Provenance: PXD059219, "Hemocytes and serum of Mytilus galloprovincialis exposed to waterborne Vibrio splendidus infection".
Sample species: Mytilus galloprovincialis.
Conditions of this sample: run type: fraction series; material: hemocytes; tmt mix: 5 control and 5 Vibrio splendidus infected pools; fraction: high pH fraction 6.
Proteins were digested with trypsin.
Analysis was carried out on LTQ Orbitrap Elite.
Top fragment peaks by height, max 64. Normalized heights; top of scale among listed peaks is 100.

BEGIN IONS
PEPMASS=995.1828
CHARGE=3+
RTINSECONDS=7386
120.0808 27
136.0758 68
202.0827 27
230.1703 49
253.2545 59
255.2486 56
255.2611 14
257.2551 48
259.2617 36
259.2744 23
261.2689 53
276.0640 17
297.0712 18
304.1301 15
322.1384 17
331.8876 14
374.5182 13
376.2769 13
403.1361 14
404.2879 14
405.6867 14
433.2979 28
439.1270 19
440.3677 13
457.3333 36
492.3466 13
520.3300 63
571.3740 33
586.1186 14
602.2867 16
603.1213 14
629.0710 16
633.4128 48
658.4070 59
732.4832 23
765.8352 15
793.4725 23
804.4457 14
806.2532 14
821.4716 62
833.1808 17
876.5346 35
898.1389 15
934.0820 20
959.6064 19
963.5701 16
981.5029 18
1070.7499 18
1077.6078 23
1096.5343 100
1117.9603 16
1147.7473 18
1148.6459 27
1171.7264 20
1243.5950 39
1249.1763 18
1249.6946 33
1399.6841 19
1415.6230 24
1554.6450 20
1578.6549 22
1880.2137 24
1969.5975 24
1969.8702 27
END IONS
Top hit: K[TMT6plex]VNSYC[Carbamidomethyl]DFVGYTATANSGSVLSGK[TMT6plex]
Est. probability: 99%
PTMs: a TMT 6/10/11-plex tag on K1, carbamidomethylation on C6 and a TMT 6/10/11-plex tag on K24 | Calculated monoisotopic mass: 2982.5163 Da | Mass error: +3.5 ppm | Intensity explained: 55% | Backbone bonds with an ion: 18 of 23 | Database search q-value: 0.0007 | Neutral mass: 2982.527 Da | Order not fixed by the main ion series: K1-V2, V9-G10, Y11-A13, G18-S19
Explained peaks:
120.0808: F immonium
136.0758: Y immonium
202.0827: NS internal
230.1703: intact tag
276.0640: C[Carbamidomethyl]D internal
304.1301: GYT-H2O internal
322.1384: GYT internal
376.2769: y1+
433.2979: y2+
439.1270: YC[Carbamidomethyl]D internal
457.3333: b2+
520.3300: y3+
571.3740: b3+
633.4128: y4+
658.4070: b4+
732.4832: y5+
793.4725: a5+
804.4457: b5-NH3+
821.4716: b5+
876.5346: y7+
963.5701: y8+
981.5029: b6+
1077.6078: y9+
1096.5343: b7+
1148.6459: y10+
1243.5950: b8+
1249.6946: y11+
1399.6841: b10+